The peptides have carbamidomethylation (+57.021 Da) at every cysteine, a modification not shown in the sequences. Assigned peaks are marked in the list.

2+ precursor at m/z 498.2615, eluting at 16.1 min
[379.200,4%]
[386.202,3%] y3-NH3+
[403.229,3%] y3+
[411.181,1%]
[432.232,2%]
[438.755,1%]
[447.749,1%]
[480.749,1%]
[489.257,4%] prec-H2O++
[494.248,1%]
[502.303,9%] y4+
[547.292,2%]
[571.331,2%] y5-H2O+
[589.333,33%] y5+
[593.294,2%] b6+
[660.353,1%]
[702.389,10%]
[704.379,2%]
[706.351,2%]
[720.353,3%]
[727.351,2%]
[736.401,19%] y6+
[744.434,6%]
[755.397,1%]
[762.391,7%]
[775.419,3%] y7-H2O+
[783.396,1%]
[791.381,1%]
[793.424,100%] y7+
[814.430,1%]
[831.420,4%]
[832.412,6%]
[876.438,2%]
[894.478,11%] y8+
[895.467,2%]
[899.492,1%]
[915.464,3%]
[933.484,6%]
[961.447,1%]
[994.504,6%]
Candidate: TTGFSVVER, 99%
Modified residues: none | Theoretical neutral mass: 994.5084 Da | Bonds covered: 6 of 8 | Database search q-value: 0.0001 | Observed mass: 994.508 Da | Order not shown by the fragments: V7-R9

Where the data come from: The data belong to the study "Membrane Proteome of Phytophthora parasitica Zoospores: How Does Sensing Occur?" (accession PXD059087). Sampled organism(s): Phytophthora nicotianae. Sample conditions: material: zoospore flagella membrane fraction; time: zoospore stage; medium: V8 liquid medium, then 2% water agar for 7 days, zoospores released in water; extract: membrane-enriched (Mem-PER), SDS-PAGE gel band in-gel tryptic digest. The peptides result from digestion with trypsin. Acquired on timsTOF Pro.